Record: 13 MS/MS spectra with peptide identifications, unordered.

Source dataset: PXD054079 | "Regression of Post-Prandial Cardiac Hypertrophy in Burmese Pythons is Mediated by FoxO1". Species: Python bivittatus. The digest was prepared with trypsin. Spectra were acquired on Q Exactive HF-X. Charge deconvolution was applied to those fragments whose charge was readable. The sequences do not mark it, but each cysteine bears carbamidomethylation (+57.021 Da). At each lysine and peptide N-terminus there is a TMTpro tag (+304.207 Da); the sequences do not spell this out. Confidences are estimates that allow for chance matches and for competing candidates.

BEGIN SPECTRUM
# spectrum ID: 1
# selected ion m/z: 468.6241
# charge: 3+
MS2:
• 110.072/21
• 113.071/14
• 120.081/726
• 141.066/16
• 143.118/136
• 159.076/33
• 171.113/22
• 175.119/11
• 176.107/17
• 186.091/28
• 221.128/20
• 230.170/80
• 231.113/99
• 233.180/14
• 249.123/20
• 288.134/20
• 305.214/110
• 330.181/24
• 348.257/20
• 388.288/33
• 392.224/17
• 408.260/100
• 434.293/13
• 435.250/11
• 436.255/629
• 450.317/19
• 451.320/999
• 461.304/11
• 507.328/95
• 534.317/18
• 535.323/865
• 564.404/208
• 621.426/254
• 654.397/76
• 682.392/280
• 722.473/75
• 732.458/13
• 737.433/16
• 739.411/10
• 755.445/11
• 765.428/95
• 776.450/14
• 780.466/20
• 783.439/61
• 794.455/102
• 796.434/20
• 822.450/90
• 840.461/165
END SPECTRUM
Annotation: 451.32: y1+ | 564.40: y2+ | 621.43: y3+ | 722.47: y4+ | 436.26: b1+ | 535.32: b2+ | 682.39: b3+ | 783.44: b4+ | 840.46: b5+ | 434.29: y1-NH3+ | 765.43: b4-H2O+ | 822.45: b5-H2O+ | 408.26: a1+ | 507.33: a2+ | 654.40: a3+ | 755.45: a4+ | 141.07: int. TG-H2O | 143.12: int. GL-CO | 159.08: int. TG | 171.11: int. GL | 221.13: int. FT-CO | 231.11: int. FT-H2O | 249.12: int. FT | 120.08: imm(F) | 305.21: cleaved tag
Assignment: MVFTGLK (firm)
Calculated monoisotopic mass: 1402.8503 Da; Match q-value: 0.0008; Taxon: Python bivittatus

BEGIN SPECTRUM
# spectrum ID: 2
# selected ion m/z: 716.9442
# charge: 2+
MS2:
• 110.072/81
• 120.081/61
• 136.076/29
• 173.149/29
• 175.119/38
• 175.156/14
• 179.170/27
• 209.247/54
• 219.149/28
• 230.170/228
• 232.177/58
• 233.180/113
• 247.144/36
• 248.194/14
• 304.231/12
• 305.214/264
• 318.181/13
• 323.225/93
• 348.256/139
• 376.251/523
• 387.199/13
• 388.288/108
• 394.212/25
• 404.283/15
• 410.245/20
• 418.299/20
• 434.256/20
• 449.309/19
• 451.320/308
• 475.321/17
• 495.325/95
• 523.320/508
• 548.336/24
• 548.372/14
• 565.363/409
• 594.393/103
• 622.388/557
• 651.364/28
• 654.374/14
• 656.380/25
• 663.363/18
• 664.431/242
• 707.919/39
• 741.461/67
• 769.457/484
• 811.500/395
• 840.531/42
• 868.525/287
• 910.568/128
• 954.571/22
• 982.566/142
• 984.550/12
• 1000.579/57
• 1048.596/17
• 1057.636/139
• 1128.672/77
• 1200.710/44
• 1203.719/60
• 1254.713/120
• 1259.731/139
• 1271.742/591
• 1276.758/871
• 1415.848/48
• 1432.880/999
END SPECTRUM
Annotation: 451.32: y1+ | 565.36: y2+ | 664.43: y3+ | 811.50: y4+ | 910.57: y5+ | 1057.64: y6+ | 376.25: b1+ | 523.32: b2+ | 622.39: b3+ | 769.46: b4+ | 868.53: b5+ | 982.57: b6+ | 548.34: y2-NH3+ | 348.26: a1+ | 495.33: a2+ | 594.39: a3+ | 741.46: a4+ | 840.53: a5+ | 954.57: a6+ | 1432.88: parent+ | 219.15: int. FV-CO | 247.14: int. FV | 394.21: int. FVF | 120.08: imm(F) | 305.21: cleaved tag
Assignment: AFVFVNK (firm)
Calculated monoisotopic mass: 1431.8735 Da; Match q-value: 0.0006; Taxon: Python bivittatus

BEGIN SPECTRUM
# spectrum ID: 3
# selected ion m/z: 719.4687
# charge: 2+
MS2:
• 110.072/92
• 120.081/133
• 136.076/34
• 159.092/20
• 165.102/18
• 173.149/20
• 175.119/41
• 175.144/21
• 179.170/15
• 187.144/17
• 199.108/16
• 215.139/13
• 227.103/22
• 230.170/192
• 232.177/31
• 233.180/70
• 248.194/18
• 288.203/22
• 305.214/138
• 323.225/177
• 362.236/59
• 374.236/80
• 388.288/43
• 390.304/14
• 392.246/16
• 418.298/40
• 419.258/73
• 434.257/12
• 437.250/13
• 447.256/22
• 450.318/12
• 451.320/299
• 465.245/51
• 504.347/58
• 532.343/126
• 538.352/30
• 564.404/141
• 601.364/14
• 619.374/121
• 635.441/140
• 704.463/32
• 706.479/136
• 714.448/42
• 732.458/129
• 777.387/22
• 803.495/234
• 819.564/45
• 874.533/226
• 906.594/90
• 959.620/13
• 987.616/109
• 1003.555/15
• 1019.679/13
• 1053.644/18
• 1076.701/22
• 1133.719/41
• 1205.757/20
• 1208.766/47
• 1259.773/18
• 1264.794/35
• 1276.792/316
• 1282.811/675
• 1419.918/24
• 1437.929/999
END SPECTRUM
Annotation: 451.32: y1+ | 564.40: y2+ | 635.44: y3+ | 706.48: y4+ | 819.56: y5+ | 906.59: y6+ | 1019.68: y7+ | 1076.70: y8+ | 362.24: b1+ | 419.26: b2+ | 532.34: b3+ | 619.37: b4+ | 732.46: b5+ | 803.50: b6+ | 874.53: b7+ | 987.62: b8+ | 601.36: b4-H2O+ | 714.45: b5-H2O+ | 504.35: a3+ | 704.46: a5+ | 959.62: a8+ | 1437.93: parent+ | 305.21: cleaved tag
Assignment: GGISLAALK (firm)
Calculated monoisotopic mass: 1436.9212 Da; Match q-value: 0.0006; Taxon: Python bivittatus

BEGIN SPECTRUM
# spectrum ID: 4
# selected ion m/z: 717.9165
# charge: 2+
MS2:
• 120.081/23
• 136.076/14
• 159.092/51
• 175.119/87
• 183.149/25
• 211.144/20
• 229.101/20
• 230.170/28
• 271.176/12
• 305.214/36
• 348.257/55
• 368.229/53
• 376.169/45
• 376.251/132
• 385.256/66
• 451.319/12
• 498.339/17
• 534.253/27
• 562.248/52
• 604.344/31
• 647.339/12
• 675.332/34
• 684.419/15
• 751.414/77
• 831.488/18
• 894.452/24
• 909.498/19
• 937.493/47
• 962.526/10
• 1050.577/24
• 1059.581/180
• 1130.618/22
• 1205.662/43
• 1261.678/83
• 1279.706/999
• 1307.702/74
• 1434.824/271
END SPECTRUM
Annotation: 175.12: y1+ | 385.26: y3+ | 498.34: y4+ | 684.42: y5+ | 831.49: y6+ | 962.53: y7+ | 1059.58: y8+ | 376.25: b1+ | 604.34: b3+ | 751.41: b4+ | 937.49: b5+ | 1050.58: b6+ | 271.18: y2-NH3+ | 368.23: y3-NH3+ | 348.26: a1+ | 909.50: a5+ | 1434.82: parent+ | 376.17: int. PMF | 562.25: int. PMFW | 675.33: int. PMFWI | 120.08: imm(F) | 159.09: imm(W) | 305.21: cleaved tag
Assignment: APMFWIPLR (firm)
Calculated monoisotopic mass: 1433.8178 Da; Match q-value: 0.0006; Taxon: Python bivittatus

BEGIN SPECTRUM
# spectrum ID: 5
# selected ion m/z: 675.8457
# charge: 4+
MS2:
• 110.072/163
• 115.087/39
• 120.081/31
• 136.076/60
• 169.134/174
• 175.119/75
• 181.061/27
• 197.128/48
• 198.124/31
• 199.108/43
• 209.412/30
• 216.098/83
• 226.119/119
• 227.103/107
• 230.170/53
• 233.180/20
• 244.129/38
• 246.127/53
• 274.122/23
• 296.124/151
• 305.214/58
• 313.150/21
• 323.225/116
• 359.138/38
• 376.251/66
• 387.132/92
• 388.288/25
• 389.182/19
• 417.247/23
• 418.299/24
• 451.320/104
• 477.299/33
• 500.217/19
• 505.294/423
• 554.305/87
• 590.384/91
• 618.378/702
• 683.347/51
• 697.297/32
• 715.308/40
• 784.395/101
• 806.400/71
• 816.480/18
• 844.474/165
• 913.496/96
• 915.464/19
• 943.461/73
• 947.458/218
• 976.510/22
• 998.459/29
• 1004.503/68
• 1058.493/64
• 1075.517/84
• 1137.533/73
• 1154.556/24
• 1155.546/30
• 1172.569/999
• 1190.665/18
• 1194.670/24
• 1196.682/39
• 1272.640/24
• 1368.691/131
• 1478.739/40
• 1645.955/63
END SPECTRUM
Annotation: 175.12: y1+ | 417.25: y3+ | 554.31: y4+ | 683.35: y5+ | 784.40: y6+ | 947.46: y7+ | 1075.52: y8+ | 1172.57: y9+ | 1368.69: y11+ | 376.25: b1+ | 505.29: b2+ | 618.38: b3+ | 844.47: b5+ | 1004.50: b6+ | 1058.49: y8-NH3+ | 1154.56: y9-H2O+ | 1155.55: y9-NH3+ | 1478.74: y12-H2O+ | 477.30: a2+ | 590.38: a3+ | 816.48: a5+ | 976.51: a6+ | 169.13: int. PV-CO | 197.13: int. PV | 198.12: int. QP-CO | 199.11: int. PE-CO | 216.10: int. SQ | 226.12: int. QP | 227.10: int. PE | 246.13: int. CI-CO | 274.12: int. CI | 313.15: int. SQP | 387.13: int. PEC | 389.18: int. PQY | 500.22: int. IPEC | 715.31: int. PECISQ | 110.07: imm(H) | 136.08: imm(Y) | 305.21: cleaved tag
Assignment: AEIPECISQPVPQYTEHLER (firm)
Calculated monoisotopic mass: 2699.3550 Da; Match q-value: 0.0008; Taxon: Python bivittatus

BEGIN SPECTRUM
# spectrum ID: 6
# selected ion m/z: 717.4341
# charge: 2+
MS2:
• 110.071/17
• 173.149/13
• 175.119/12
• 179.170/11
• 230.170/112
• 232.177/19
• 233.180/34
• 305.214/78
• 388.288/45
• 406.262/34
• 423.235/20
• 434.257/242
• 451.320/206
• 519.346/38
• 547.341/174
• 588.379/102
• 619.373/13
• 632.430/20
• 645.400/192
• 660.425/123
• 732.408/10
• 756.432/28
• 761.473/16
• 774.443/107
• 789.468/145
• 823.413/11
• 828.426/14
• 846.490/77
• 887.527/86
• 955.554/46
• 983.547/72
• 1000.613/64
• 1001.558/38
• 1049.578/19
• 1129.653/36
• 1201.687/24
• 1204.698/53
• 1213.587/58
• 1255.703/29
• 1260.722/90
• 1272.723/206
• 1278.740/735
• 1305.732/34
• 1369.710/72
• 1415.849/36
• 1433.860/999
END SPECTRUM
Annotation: 451.32: y1+ | 588.38: y2+ | 645.40: y3+ | 774.44: y4+ | 887.53: y5+ | 1000.61: y6+ | 434.26: b1+ | 547.34: b2+ | 660.43: b3+ | 789.47: b4+ | 846.49: b5+ | 983.55: b6+ | 756.43: y4-H2O+ | 406.26: a1+ | 519.35: a2+ | 632.43: a3+ | 761.47: a4+ | 955.55: a6+ | 1433.86: parent+ | 110.07: imm(H) | 305.21: cleaved tag
Assignment: EIIEGHK (firm)
Calculated monoisotopic mass: 1432.8535 Da; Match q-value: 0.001; Taxon: Python bivittatus

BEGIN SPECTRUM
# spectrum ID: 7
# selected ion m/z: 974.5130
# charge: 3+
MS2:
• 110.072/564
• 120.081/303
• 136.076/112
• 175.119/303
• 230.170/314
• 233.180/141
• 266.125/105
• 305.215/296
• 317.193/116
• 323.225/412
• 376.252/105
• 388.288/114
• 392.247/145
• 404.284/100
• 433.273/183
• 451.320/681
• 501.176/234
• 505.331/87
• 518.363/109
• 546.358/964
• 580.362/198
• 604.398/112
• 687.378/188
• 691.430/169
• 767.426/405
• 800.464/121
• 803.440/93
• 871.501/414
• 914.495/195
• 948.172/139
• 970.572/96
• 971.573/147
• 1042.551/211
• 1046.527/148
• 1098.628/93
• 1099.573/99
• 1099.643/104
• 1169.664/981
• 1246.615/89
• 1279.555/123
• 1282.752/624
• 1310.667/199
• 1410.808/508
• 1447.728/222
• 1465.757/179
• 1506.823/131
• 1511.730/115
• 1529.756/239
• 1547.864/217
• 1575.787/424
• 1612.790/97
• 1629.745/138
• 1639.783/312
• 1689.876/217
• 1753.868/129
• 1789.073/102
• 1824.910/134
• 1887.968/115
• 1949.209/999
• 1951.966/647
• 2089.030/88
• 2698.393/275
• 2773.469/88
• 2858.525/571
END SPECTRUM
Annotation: 175.12: y1+ | 317.19: y3+ | 687.38: y6+ | 800.46: y7+ | 871.50: y8+ | 970.57: y9+ | 1098.63: y10+ | 1169.66: y11+ | 1282.75: y12+ | 1410.81: y13+ | 1547.86: y14+ | 392.25: b1+ | 505.33: b2+ | 767.43: b4+ | 914.50: b5+ | 1042.55: b6+ | 1099.57: b7+ | 1246.62: b8+ | 1511.73: b10+ | 1639.78: b11+ | 1951.97: b14+ | 1310.67: b9-CH4SO+ | 1447.73: b10-CH4SO+ | 1575.79: b11-CH4SO+ | 1887.97: b14-CH4SO+ | 266.13: int. QH | 110.07: imm(H) | 120.08: imm(F) | 305.22: cleaved tag | 1099.64: y10+ iso1
Assignment: SIFDFQGM(ox)QHQIAQVAIQIEAAR (firm)
Calculated monoisotopic mass: 2920.5190 Da; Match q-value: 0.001; Taxon: Python bivittatus

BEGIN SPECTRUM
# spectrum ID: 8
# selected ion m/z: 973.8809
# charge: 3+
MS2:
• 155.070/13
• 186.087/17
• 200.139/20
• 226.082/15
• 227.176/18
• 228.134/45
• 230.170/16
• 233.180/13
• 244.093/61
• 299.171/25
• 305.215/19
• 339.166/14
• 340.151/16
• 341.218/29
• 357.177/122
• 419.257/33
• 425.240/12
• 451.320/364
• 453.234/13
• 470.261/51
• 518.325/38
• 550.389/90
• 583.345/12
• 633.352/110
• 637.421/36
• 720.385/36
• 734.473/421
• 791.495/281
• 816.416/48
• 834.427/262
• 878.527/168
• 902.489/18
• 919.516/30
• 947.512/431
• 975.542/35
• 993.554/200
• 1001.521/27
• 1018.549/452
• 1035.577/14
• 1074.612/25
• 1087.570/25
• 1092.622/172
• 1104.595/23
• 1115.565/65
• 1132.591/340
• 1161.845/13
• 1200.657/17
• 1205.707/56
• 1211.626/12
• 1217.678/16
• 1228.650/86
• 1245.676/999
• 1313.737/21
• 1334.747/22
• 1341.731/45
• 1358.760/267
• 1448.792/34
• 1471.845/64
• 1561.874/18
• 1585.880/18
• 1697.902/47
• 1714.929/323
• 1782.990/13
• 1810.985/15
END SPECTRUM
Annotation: 451.32: y1+ | 550.39: y2+ | 637.42: y3+ | 734.47: y4+ | 791.50: y5+ | 878.53: y6+ | 993.55: y7+ | 1092.62: y8+ | 1205.71: y9+ | 1334.75: y10+ | 1448.79: y11+ | 1561.87: y12+ | 419.26: b1+ | 518.33: b2+ | 633.35: b3+ | 720.39: b4+ | 834.43: b5+ | 947.51: b6+ | 1018.55: b7+ | 1132.59: b8+ | 1245.68: b9+ | 1358.76: b10+ | 1471.85: b11+ | 1585.88: b12+ | 1714.93: b13+ | 975.54: y7-H2O+ | 1074.61: y8-H2O+ | 816.42: b5-H2O+ | 1001.52: b7-NH3+ | 1115.57: b8-NH3+ | 1228.65: b9-NH3+ | 1341.73: b10-NH3+ | 1697.90: b13-NH3+ | 1810.99: b14-NH3+ | 919.52: a6+ | 1104.60: a8+ | 1217.68: a9+ | 186.09: int. AN | 200.14: int. NL-CO | 226.08: int. NE-H2O | 227.18: int. LI | 228.13: int. NL | 244.09: int. NE | 299.17: int. NLA | 339.17: int. LNE-H2O | 341.22: int. NLI | 357.18: int. LNE | 470.26: int. ILNE | 305.22: cleaved tag
Assignment: NVDSNLANLILNEIVDSGPSVK (firm)
Calculated monoisotopic mass: 2918.6210 Da; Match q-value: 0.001; Taxon: Python bivittatus

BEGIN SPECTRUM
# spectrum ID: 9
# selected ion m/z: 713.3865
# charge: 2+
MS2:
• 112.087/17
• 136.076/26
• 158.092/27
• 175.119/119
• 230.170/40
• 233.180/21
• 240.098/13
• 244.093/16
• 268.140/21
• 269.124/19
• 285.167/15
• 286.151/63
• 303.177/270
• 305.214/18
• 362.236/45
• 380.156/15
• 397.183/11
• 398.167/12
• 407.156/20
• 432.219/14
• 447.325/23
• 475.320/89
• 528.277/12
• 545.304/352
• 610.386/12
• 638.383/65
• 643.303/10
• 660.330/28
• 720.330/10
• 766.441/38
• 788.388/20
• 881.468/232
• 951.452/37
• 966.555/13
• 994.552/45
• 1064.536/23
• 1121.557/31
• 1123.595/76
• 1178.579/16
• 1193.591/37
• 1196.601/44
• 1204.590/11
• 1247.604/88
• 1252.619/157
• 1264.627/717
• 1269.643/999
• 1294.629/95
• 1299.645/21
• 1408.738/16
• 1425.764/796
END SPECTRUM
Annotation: 175.12: y1+ | 303.18: y2+ | 432.22: y3+ | 545.30: y4+ | 660.33: y5+ | 788.39: y6+ | 951.45: y7+ | 1064.54: y8+ | 362.24: b1+ | 475.32: b2+ | 638.38: b3+ | 766.44: b4+ | 881.47: b5+ | 994.55: b6+ | 1123.60: b7+ | 158.09: y1-NH3+ | 285.17: y2-H2O+ | 286.15: y2-NH3+ | 528.28: y4-NH3+ | 643.30: y5-NH3+ | 447.33: a2+ | 610.39: a3+ | 966.56: a6+ | 1425.76: parent+ | 407.16: int. YQD | 112.09: imm(R-NH3) | 136.08: imm(Y) | 305.21: cleaved tag
Assignment: GLYQDLEQR (firm)
Calculated monoisotopic mass: 1424.7584 Da; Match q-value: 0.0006; Taxon: Python bivittatus

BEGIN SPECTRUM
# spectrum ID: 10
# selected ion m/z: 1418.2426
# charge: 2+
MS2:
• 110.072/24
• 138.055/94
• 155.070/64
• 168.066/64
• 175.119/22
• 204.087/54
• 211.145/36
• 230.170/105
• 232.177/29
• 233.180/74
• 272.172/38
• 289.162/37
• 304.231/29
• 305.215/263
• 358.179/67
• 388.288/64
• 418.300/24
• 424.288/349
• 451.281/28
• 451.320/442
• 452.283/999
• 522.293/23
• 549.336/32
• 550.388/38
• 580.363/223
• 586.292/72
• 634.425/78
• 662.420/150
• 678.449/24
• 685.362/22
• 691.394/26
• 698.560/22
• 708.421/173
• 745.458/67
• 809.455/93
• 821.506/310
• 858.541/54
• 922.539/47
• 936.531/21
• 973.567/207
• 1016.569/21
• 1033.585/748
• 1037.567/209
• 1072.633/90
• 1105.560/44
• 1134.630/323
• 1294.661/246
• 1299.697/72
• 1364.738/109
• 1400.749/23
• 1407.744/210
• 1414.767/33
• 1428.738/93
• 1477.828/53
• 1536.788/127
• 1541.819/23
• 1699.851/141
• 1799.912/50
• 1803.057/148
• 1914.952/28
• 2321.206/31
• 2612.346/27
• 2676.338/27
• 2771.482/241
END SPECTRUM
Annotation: 451.32: y1+ | 580.36: y2+ | 708.42: y3+ | 821.51: y4+ | 936.53: y5+ | 1033.59: y6+ | 1134.63: y7+ | 1294.66: y8+ | 1407.74: y9+ | 1536.79: y10+ | 1699.85: y11+ | 452.28: b1+ | 549.34: b2+ | 662.42: b3+ | 809.46: b4+ | 922.54: b5+ | 1037.57: b6+ | 1299.70: b8+ | 1428.74: b9+ | 1541.82: b10+ | 691.39: y3-NH3+ | 745.46: b4-CH4SO+ | 858.54: b5-CH4SO+ | 973.57: b6-CH4SO+ | 1072.63: b7-CH4SO+ | 1364.74: b9-CH4SO+ | 1477.83: b10-CH4SO+ | 424.29: a1+ | 634.43: a3+ | 1400.75: a9+ | 211.15: int. PL | 358.18: int. PLM(ox) | 586.29: int. PLM(ox)LD | 685.36: int. PLM(ox)LDV | 305.22: cleaved tag
Assignment: FPLM(ox)LDVYELCTPDLQEK (firm)
Calculated monoisotopic mass: 2834.4731 Da; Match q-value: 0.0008; Taxon: Python bivittatus

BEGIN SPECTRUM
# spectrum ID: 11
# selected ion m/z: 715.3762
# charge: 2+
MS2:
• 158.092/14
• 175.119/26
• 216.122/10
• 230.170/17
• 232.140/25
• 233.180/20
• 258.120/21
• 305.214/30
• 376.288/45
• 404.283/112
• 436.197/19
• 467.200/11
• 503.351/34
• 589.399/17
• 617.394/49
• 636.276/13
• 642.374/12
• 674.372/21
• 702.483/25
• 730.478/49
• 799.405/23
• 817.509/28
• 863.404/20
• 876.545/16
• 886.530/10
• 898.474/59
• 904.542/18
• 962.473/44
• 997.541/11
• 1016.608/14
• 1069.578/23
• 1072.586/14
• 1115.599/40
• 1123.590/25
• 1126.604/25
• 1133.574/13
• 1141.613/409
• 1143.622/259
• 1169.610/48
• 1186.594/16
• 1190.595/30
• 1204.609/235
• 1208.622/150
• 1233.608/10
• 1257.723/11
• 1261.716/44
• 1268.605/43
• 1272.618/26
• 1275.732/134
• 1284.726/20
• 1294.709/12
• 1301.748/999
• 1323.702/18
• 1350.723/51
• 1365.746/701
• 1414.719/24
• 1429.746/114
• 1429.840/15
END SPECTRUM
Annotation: 175.12: y1+ | 232.14: y2+ | 404.28: b1+ | 503.35: b2+ | 617.39: b3+ | 730.48: b4+ | 817.51: b5+ | 904.54: b6+ | 158.09: y1-NH3+ | 636.28: y6-CH4SO+ | 863.40: y8-CH4SO+ | 962.47: y9-CH4SO+ | 886.53: b6-H2O+ | 376.29: a1+ | 589.40: a3+ | 702.48: a4+ | 876.55: a6+ | 1429.75: parent+ | 305.21: cleaved tag
Assignment: VVNISSM(ox)M(ox)GR (good)
Calculated monoisotopic mass: 1428.7390 Da; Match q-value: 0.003; Taxon: Python bivittatus

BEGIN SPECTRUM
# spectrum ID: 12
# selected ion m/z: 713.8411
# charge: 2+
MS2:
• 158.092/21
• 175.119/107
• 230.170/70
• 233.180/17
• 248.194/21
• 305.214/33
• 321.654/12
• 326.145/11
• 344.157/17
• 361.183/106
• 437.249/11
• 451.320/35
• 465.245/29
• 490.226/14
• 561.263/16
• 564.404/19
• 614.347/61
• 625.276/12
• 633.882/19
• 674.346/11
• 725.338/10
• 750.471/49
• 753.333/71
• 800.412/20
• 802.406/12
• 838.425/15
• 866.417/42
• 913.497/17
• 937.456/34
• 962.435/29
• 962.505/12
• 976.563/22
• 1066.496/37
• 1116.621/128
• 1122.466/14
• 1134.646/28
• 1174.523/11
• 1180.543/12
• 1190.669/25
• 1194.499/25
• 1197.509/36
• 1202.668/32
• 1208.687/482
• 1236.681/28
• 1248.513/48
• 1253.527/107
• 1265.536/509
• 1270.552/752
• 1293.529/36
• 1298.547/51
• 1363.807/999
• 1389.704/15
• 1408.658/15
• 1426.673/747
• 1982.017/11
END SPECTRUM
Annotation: 175.12: y1+ | 361.18: y3+ | 490.23: y4+ | 561.26: y5+ | 674.35: y6+ | 802.41: y7+ | 962.44: y8+ | 465.25: b1+ | 625.28: b2+ | 753.33: b3+ | 866.42: b4+ | 937.46: b5+ | 1066.50: b6+ | 158.09: y1-NH3+ | 344.16: y3-NH3+ | 437.25: a1+ | 725.34: a3+ | 838.43: a4+ | 1426.67: parent+ | 305.21: cleaved tag
Assignment: CCQLAEGER (good)
Calculated monoisotopic mass: 1425.6665 Da; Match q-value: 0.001; Taxon: Python bivittatus

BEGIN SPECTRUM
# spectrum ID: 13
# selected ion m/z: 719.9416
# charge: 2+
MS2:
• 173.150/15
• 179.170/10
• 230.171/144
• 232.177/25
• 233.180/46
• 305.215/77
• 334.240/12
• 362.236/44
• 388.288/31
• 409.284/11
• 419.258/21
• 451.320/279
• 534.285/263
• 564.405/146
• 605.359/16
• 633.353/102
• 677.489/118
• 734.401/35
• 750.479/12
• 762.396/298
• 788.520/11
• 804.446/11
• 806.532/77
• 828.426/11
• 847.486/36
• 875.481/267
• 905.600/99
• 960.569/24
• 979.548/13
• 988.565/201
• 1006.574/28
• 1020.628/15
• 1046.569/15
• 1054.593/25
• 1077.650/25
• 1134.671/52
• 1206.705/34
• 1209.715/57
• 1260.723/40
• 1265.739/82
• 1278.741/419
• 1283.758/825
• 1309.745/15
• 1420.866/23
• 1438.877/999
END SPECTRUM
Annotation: 451.32: y1+ | 564.41: y2+ | 677.49: y3+ | 806.53: y4+ | 905.60: y5+ | 1020.63: y6+ | 1077.65: y7+ | 362.24: b1+ | 419.26: b2+ | 534.29: b3+ | 633.35: b4+ | 762.40: b5+ | 875.48: b6+ | 988.57: b7+ | 788.52: y4-H2O+ | 334.24: a1+ | 605.36: a4+ | 734.40: a5+ | 847.49: a6+ | 960.57: a7+ | 1438.88: parent+ | 305.22: cleaved tag
Assignment: GGDVELLK (firm)
Calculated monoisotopic mass: 1437.8688 Da; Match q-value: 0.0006; Taxon: Python bivittatus